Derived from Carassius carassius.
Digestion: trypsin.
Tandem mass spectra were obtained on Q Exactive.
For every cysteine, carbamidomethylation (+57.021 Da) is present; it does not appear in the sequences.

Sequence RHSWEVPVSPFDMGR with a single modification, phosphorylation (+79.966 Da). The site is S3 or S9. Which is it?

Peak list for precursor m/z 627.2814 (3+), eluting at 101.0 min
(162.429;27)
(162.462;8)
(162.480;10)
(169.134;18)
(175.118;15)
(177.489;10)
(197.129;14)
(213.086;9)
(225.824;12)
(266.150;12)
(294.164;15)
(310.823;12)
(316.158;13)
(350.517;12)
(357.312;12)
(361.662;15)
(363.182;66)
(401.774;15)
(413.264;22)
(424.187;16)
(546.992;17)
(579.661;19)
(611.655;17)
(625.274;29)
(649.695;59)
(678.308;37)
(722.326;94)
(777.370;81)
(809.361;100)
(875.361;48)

The answer is S3, corresponding to RHS[Phospho]WEVPVSPFDMGR. S3, not S9, is consistent with y7 at 809.361 and b6 at 875.361.

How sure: 0.99
Peaks accounted for:
m/z 169.134: int VP-CO
m/z 175.118: y1
m/z 197.129: int VP
m/z 294.164: b2
m/z 361.662: y6^2
m/z 363.182: y3
m/z 625.274: y5
m/z 678.308: b5-H3PO4
m/z 722.326: y6
m/z 777.370: b6-H3PO4
m/z 809.361: y7
m/z 875.361: b6